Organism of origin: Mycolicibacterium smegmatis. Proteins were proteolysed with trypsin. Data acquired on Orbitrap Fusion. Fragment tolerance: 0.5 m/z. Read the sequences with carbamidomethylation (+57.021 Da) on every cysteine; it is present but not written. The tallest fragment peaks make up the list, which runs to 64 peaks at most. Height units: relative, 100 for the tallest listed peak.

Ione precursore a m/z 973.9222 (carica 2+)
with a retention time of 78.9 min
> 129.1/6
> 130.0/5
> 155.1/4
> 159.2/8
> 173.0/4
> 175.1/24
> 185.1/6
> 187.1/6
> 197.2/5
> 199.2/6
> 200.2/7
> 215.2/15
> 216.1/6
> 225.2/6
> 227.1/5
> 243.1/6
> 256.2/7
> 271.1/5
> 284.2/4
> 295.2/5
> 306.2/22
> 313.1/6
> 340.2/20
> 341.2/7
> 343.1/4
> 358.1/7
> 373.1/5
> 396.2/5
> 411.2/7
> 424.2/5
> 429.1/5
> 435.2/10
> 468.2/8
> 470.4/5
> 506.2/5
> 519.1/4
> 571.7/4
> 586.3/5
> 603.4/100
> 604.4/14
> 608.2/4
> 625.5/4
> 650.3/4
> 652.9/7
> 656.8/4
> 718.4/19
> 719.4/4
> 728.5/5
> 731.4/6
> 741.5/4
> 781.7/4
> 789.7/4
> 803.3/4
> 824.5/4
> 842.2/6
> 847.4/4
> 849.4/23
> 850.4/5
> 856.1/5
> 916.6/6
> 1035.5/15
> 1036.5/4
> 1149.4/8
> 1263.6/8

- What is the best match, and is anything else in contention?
  EIDAGPTNNWMDPAEMR (99%)

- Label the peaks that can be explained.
  imm(W): 159.2
y1: 175.1
a2: 215.2
b2-H2O: 225.2
b2: 243.1
y2: 306.2
b3-H2O: 340.2
b3: 358.1
b4-H2O: 411.2
b4: 429.1
y3: 435.2
b5-H2O: 468.2
y4: 506.2
y5-NH3: 586.3
y5: 603.4
y5 M+1: 604.4
y6: 718.4
y6 M+1: 719.4
y12 2+: 731.4
y7: 849.4
y7 M+1: 850.4
y8: 1035.5
y8 M+1: 1036.5
y9: 1149.4
y10: 1263.6

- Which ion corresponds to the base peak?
  The identity of the m/z 603.4 peak is y5: the last 5 residues (PAEMR), charge 1+.

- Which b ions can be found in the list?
  b2, b3 and b4.